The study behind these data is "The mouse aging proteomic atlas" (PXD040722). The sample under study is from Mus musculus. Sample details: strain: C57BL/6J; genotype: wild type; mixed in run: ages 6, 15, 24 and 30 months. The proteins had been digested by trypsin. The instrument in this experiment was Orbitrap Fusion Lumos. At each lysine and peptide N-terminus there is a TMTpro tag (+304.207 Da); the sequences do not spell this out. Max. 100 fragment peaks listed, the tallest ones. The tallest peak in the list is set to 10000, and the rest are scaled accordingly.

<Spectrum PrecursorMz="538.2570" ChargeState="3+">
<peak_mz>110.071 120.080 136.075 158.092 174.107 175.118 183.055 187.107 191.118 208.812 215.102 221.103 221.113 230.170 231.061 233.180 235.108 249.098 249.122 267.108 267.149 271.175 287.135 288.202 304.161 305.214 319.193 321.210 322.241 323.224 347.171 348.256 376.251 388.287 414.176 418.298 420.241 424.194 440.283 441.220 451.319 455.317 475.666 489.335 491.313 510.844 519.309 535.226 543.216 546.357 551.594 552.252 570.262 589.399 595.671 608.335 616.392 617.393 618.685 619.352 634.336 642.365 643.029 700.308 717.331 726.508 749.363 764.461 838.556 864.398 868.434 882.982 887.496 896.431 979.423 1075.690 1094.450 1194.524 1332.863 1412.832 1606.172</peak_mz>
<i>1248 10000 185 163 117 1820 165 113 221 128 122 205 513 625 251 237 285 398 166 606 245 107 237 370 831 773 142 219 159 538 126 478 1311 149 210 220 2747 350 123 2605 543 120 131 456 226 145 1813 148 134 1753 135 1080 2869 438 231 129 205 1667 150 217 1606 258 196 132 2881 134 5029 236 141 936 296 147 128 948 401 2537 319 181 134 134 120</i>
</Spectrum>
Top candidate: DVDDFFEHER
Conf.: 99%
Modified residues: only the fixed ones | Chemical formula: C65[13C]7H102N16[15N]2O24 | Calculated mass: 1611.7490 Da | Precursor error: +0.1 ppm | Source protein: Sorting nexin-6 (Snx6, Q6P8X1) | Protein's organism: Mus musculus | Observed mass: 1611.749 Da
Ion assignments: y1 175.118, y2 304.161, y3 441.220, y3^2 221.113, y4 570.262, y5 717.331, y6 864.398, y7 979.423, y8 1094.450, b1 420.241, b2 519.309, b3 634.336, b4 749.363, b5 896.431, y1-17 158.092, y2-17 287.135, y3-17 424.194, y4-18 552.252, y5-17 700.308, a2 491.313, a5 868.434, internal-VD-28 187.107, internal-VD 215.102, internal-DD 231.061, internal-EH-18 249.098, internal-EH 267.108, internal-FEH 414.176, internal-FEHE 543.216, imm(H) 110.071, imm(F) 120.080, intact tag 305.214